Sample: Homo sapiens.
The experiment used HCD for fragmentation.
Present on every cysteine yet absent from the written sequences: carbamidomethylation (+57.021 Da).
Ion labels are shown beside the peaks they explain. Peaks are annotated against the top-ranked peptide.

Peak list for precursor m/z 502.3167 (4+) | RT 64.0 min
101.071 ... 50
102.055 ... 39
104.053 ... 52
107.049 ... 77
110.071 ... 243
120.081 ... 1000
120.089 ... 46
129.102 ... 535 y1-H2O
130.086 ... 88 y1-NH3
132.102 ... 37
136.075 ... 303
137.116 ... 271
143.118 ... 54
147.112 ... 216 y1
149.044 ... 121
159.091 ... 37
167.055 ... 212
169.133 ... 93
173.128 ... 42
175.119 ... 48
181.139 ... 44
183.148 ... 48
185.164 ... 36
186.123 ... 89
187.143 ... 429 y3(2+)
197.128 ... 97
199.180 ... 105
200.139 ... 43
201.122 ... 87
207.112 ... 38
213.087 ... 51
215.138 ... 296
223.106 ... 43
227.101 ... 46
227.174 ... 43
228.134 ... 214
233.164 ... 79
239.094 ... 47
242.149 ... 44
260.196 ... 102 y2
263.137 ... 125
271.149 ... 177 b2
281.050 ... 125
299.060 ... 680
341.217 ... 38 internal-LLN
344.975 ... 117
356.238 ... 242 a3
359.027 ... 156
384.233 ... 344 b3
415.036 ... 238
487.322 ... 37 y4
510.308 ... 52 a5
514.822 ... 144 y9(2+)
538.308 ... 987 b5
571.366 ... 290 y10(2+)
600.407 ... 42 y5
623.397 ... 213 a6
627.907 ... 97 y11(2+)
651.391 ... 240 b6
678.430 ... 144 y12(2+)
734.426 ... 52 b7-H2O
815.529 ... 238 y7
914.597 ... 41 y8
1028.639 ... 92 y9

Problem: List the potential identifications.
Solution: RNIPGITLLNVSKLNILK
Posterior probability: 0.99
Other contenders: n/a